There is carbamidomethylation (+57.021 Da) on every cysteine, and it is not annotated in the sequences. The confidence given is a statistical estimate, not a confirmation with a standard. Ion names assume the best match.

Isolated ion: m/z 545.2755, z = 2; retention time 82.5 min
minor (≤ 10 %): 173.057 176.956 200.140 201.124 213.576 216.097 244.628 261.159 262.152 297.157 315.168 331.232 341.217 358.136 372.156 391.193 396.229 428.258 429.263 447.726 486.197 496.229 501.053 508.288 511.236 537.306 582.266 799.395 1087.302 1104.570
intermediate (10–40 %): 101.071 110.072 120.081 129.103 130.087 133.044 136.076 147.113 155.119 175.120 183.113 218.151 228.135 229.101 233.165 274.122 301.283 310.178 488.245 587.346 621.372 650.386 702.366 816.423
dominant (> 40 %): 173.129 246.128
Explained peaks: 101.071 immonium Q, 129.103 y1-H2O, 130.087 y1-NH3, 133.044 a1, 147.113 y1, 200.140 y2-H2O, 201.124 y2-NH3, 218.151 y2, 246.128 a2, 274.122 b2, 331.232 y3, 358.136 internal NDGA, 587.346 y6, 702.366 y7, 799.395 y8-NH3, 816.423 y8
Proposed peptides:
1. CLNDGAQIAK 0.99
Elemental formula: C44H76N14O16S
Theoretical neutral mass: 1088.5284 Da
Matched intensity: 43%
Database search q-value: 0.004
Species: Homo sapiens
Neutral mass: 1088.536 Da
Order not fixed by the main ion series: C1-L2, G5-Q7

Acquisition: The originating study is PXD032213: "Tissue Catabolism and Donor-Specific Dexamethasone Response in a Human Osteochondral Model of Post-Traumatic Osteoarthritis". Source species: Homo sapiens. Conditions of this sample: material: articular cartilage; clinical group: normal (Collins grade 0-1); treatment: no treatment; time: 21 days culture; medium: low-glucose phenol red-free DMEM. Digestion enzyme: trypsin. Instrument = Q Exactive HF-X; fragmentation = HCD.